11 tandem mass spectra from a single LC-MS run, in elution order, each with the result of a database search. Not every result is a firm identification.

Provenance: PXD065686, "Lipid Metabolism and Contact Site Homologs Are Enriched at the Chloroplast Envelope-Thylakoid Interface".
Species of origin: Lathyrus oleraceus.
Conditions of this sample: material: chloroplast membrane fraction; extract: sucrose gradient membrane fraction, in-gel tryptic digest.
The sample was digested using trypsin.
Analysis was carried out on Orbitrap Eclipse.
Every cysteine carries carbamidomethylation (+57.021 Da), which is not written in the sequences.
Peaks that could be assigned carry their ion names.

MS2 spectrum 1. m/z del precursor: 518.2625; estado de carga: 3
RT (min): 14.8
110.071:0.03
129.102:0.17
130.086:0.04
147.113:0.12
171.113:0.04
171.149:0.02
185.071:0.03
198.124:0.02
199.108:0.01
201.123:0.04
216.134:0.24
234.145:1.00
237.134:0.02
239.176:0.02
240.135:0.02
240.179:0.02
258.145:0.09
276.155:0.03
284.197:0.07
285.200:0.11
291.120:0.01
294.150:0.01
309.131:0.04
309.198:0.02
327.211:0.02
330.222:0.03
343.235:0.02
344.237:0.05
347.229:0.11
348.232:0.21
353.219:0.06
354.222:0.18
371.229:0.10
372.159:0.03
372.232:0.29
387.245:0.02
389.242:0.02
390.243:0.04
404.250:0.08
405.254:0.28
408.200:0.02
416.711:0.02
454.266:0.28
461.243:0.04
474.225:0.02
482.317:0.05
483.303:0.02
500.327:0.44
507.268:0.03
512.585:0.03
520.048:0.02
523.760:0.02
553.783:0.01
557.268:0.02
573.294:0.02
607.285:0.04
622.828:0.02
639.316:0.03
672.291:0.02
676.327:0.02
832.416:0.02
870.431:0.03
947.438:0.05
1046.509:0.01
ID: unknown
A peptide near this m/z would explain some peaks: NGHVVVNGVERDEK (3+), giving y1 147.113, y2 276.155, b3 309.131, b4 408.200, b5 507.268, y5 676.327, y7 832.416

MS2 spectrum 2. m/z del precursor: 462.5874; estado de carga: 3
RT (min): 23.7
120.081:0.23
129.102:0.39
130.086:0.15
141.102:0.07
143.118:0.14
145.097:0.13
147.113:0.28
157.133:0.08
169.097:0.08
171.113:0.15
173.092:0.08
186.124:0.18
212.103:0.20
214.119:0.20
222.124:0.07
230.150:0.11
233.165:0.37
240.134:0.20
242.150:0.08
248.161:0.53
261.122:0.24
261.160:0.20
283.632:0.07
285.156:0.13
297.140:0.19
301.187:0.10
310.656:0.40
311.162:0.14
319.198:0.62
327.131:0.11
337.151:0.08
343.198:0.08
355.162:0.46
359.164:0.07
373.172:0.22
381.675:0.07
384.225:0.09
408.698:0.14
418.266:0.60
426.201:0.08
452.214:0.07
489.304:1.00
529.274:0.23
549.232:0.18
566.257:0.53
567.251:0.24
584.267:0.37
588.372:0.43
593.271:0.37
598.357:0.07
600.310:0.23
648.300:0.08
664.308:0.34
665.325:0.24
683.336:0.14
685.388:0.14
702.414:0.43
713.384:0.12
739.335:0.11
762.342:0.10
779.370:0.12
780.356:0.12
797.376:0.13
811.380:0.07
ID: no reliable match

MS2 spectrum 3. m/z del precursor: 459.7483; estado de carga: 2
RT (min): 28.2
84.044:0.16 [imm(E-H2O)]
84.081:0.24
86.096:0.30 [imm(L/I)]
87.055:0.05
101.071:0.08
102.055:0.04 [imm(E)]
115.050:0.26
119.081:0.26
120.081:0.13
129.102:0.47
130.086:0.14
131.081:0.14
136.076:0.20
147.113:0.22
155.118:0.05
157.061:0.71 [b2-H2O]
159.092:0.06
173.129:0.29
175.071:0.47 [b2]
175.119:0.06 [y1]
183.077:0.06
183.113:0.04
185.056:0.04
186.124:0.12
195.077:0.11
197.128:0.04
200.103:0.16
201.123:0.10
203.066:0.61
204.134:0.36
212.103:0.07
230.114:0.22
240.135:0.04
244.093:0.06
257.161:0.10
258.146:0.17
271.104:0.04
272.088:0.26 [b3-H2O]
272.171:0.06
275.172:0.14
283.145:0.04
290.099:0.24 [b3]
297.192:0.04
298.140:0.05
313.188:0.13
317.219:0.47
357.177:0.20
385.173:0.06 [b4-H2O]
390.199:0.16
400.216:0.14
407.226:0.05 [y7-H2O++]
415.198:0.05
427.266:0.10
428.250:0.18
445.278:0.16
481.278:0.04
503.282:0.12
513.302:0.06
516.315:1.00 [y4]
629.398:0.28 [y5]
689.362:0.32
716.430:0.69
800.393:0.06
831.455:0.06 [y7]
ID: SSDIEVLR
Reliability: leaning, 65%
Also possible: SDLSLIDR [doubtful, 5%]
The evidence is split between these peptides.

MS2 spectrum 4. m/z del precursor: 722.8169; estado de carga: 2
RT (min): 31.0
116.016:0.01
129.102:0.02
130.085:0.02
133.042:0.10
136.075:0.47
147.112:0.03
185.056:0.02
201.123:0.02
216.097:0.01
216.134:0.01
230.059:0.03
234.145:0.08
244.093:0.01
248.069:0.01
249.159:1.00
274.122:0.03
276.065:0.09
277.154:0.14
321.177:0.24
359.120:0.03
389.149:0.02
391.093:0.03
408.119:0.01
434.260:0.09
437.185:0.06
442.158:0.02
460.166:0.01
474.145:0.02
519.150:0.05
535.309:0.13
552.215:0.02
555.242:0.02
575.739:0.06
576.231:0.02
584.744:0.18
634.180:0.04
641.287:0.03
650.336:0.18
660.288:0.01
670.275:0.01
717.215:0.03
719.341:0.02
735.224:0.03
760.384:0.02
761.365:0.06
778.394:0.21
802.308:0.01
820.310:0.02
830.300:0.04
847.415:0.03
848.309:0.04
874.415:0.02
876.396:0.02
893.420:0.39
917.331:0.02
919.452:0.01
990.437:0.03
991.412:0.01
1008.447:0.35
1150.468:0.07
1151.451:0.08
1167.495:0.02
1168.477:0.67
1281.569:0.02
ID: unassigned

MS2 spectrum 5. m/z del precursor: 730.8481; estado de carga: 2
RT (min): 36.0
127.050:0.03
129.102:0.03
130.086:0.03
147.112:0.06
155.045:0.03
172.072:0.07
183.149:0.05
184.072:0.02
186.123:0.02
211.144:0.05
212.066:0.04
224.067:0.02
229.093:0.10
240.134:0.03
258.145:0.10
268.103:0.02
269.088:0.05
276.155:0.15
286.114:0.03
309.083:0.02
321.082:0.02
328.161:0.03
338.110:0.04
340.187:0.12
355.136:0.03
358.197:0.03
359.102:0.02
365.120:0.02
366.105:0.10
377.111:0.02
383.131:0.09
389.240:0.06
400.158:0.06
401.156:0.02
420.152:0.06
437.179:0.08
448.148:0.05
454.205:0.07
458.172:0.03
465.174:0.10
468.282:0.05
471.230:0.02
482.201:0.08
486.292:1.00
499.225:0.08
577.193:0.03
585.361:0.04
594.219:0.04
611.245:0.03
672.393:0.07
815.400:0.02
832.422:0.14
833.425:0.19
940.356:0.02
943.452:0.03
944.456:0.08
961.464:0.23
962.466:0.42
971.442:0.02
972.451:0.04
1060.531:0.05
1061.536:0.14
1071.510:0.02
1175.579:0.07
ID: no confident match

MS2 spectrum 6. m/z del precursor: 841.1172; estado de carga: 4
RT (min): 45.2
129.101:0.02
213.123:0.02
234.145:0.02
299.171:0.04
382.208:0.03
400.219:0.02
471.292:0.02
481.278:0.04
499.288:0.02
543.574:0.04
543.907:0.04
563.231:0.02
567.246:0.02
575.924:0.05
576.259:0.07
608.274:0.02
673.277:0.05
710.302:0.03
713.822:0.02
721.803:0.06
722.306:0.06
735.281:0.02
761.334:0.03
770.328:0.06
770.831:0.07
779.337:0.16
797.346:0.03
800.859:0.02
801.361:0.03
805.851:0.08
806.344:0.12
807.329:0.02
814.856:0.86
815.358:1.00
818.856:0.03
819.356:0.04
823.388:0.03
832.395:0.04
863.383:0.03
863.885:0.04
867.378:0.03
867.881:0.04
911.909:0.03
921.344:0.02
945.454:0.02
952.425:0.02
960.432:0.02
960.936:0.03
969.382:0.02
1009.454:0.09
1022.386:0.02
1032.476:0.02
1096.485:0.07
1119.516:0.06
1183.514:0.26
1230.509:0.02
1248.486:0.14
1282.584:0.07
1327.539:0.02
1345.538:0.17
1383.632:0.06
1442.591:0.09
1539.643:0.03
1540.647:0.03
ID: not identified

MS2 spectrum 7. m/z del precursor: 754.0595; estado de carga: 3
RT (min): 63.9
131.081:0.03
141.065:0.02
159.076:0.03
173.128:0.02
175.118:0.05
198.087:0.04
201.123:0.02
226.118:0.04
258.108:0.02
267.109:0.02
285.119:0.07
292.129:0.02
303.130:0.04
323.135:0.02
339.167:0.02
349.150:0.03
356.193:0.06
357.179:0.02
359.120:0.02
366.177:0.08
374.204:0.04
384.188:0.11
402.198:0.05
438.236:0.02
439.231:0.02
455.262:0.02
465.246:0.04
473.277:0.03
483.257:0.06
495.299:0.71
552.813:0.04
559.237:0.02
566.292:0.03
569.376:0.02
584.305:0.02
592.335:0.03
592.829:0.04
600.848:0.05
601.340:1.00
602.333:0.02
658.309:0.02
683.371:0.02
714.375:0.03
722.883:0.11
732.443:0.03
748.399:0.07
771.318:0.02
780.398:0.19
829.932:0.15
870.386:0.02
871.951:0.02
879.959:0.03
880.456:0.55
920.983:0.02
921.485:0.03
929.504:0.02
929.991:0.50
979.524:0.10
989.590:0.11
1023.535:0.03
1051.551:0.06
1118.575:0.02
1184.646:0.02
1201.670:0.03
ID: unidentified
A peptide near this m/z would explain some peaks: GTGSVVTVDQDPNTRYPVVVR (3+), giving b2 159.076, y1 175.118, b4 303.130, b5 402.198, y5 569.376, y6 732.443, y8 989.590

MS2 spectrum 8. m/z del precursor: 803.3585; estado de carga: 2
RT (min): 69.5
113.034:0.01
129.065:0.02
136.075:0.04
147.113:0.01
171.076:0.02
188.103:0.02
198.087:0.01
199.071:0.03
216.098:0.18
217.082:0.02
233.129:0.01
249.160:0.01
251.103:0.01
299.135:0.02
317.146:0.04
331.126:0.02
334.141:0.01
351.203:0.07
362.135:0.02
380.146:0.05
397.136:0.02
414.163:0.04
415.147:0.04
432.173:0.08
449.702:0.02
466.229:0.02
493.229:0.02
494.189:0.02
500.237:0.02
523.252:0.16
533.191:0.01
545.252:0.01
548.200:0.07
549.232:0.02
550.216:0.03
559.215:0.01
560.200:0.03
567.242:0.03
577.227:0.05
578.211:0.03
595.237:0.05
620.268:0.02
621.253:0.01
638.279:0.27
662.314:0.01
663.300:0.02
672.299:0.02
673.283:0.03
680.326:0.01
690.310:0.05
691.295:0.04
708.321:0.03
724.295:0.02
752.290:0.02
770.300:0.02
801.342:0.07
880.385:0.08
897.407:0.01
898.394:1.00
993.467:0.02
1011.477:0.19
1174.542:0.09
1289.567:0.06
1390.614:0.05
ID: unassigned

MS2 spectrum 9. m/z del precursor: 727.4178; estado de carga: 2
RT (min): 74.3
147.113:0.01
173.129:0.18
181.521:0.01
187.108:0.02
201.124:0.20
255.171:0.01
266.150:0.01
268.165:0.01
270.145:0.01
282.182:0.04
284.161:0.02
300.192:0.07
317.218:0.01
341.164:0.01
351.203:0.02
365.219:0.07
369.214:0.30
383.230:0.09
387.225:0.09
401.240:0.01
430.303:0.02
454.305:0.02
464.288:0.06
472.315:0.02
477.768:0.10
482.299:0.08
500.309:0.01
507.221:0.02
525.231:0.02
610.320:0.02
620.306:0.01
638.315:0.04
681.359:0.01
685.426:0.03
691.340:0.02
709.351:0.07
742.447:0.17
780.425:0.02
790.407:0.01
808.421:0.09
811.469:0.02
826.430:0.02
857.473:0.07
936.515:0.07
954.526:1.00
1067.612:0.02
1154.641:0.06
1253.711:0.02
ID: unknown

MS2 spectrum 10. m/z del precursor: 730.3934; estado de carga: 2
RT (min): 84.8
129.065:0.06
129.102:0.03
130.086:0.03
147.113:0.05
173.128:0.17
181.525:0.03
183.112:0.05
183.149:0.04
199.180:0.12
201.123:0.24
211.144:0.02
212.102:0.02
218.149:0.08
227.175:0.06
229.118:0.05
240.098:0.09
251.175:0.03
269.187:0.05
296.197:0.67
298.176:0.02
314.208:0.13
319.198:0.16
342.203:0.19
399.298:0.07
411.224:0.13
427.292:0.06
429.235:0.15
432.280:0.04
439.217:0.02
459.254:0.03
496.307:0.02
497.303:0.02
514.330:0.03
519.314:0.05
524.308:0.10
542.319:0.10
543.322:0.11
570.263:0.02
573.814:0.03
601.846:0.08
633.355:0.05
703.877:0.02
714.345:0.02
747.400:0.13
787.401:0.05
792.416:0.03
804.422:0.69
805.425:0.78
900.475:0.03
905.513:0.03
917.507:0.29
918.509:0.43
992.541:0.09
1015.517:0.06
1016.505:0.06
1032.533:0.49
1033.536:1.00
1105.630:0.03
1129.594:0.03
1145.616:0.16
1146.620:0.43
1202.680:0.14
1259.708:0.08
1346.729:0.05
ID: unassigned
A peptide near this m/z would explain some peaks: LSLLDIGNNSLTAK (2+), giving y1 147.113, b2 201.123, y2 218.149, b3 314.208, y3 319.198, b4 427.292, y4 432.280, y5 519.314, b5 542.319, y6 633.355, y7 747.400, y8 804.422, y9 917.507, y10 1032.533, y11 1145.616

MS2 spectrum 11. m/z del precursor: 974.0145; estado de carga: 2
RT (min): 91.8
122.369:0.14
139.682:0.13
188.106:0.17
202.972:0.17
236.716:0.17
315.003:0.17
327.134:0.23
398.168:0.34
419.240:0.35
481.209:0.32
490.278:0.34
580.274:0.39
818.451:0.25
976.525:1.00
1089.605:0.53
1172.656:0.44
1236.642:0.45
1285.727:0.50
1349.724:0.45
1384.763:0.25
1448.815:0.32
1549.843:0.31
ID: no peptide assigned
A peptide near this m/z would explain some peaks: DPNATVIM[Oxidation]LGTGTGIAPFR (2+), giving b4 398.168, y3 419.240, y4 490.278, y8 818.451, y10 976.525, y11 1089.605, y12 1236.642, y13 1349.724, y15 1549.843